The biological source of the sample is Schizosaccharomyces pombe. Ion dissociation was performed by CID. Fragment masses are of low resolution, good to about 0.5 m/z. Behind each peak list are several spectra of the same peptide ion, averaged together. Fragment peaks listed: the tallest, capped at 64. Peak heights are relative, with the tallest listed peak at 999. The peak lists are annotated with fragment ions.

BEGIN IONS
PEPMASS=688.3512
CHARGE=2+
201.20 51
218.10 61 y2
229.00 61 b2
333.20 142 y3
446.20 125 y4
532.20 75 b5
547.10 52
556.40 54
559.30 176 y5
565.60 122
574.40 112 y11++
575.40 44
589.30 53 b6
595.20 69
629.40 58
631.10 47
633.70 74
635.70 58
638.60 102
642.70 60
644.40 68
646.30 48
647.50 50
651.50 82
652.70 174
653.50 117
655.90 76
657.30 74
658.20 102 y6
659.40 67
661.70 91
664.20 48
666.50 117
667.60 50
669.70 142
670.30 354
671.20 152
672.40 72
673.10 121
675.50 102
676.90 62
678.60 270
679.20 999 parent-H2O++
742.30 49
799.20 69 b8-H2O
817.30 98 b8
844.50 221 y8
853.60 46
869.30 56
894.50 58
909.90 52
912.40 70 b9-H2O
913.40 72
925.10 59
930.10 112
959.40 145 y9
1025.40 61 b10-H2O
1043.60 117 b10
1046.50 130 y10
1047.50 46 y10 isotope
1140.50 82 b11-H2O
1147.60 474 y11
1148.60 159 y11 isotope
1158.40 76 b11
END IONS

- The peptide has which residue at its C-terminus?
  Lysine [K].

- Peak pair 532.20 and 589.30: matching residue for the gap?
  Delta = 57.10; match: glycine (G) (residue mass 57.02).

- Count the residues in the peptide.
  The peptide is 13 residues long.

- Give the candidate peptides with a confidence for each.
  VETSDGEVLLDAK
Conf.: high

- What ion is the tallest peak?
  The peak at m/z 679.20 is assigned to parent-H2O++, which represents the whole peptide after loss of water.

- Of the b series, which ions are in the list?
  b2, b5, b6, b8, b10 and b11.